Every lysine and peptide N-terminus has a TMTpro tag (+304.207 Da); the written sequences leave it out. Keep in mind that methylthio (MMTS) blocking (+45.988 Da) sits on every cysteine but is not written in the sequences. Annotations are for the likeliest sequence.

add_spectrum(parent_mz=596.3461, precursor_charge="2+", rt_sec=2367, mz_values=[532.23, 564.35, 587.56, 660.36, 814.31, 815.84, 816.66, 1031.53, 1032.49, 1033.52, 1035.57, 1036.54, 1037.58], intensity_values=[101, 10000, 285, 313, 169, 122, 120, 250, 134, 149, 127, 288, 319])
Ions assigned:
- 587.56: prec-H2O++
Possible identities:
#1 NLQPLM[Oxidation]R | high
Modifications: oxidation on M6; Cleavages seen: 0 of 6; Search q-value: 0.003; Stretches of unproven order: N1-R7

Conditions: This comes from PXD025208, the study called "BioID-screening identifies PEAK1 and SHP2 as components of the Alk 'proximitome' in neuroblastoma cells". Organism of origin: Homo sapiens. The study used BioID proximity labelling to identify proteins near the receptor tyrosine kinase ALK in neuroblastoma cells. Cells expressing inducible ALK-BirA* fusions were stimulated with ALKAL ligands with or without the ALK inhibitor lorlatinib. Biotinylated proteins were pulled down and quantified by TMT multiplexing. Sample details: strain: neuroblastoma cell line expressing inducible ALK-BirA*; material: cells; extract: streptavidin pull-down of biotinylated proteins. Proteins were subjected to digestion with trypsin. Data were collected with CID fragmentation on Orbitrap Fusion Lumos. Fragment tolerance: 0.5 m/z.